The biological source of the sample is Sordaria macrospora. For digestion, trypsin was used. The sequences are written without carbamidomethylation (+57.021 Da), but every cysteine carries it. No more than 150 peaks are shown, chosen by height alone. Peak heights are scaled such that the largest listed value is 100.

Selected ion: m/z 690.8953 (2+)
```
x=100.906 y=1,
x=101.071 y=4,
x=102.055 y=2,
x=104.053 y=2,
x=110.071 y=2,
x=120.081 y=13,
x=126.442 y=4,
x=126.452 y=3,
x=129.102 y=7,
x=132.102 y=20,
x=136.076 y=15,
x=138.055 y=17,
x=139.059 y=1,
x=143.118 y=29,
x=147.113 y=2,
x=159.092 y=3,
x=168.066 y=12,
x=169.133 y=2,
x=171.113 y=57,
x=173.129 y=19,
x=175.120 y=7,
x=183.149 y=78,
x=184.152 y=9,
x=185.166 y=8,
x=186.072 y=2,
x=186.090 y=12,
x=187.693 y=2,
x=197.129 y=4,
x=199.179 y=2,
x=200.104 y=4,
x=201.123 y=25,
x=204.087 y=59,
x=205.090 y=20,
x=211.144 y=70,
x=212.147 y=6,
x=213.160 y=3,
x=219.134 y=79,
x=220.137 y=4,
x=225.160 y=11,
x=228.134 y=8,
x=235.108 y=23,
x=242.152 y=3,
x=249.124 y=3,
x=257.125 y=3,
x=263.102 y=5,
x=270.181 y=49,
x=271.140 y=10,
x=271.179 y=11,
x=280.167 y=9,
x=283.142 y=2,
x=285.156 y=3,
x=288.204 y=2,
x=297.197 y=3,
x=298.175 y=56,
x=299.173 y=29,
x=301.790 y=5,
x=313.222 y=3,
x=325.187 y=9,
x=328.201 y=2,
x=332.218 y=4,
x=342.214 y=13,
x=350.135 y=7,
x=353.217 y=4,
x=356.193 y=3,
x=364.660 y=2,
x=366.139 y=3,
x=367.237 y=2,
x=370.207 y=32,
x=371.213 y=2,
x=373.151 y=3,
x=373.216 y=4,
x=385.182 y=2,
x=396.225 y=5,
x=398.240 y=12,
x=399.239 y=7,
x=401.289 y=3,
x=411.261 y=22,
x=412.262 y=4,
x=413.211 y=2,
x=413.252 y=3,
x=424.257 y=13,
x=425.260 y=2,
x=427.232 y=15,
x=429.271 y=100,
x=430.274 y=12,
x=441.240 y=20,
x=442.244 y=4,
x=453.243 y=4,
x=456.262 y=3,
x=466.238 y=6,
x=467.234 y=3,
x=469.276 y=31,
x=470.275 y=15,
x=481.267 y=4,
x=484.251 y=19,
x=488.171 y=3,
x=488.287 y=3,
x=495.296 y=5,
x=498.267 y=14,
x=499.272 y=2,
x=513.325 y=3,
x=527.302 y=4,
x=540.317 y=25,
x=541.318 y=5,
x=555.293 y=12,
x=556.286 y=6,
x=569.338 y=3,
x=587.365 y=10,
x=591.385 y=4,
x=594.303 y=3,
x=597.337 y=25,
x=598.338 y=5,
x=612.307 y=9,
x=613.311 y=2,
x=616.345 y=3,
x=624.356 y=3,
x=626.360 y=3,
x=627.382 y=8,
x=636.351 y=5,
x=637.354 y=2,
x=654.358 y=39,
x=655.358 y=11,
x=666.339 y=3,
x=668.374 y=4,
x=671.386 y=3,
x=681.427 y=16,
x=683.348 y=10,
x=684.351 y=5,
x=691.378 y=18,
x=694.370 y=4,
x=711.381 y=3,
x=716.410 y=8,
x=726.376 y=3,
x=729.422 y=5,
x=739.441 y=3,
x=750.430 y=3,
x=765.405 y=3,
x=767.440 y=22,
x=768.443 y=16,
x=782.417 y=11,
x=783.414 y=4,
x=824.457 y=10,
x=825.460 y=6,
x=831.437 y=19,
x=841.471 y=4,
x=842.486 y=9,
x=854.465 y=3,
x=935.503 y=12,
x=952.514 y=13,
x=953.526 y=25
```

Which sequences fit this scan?
AVVAGAAGGIGQPLSL [very strong, 99%]

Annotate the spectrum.
y4 (429.27) | y2 (219.13) | b2 (171.11) | internal PLS (298.18) | b3 (270.18) | b9 (654.36) | b6 (469.28) | internal IGQ (299.17) | a2 (143.12) | y2-H2O (201.12) | b8 (597.34) | b7 (540.32) | b10 (767.44) | y4-H2O (411.26) | y1 (132.10) | b10 isotope (768.44) | b6 isotope (470.28) | b12 (952.51) | y4 isotope (430.27) | b12-NH3 (935.50) | b5 (398.24) | b9 isotope (655.36) | internal AGAA (271.14) | b11 (824.46) | internal PLS-H2O (280.17) | internal VAG (228.13) | b11 isotope (825.46) | b8 isotope (598.34) | b7 isotope (541.32) | b9-H2O (636.35) | internal IGQP (396.23) | y9 (841.47) | y2 isotope (220.14) | y3 (332.22) | internal AGA (200.10) | imm. Q (101.07) | y4-H2O isotope (412.26) | a8 (569.34) | internal GIGQ (356.19) | a10 (739.44) | a9 (626.36) | internal GGIG (285.16) | internal GAAG (257.13) | b9-H2O isotope (637.35) | internal GQP (283.14)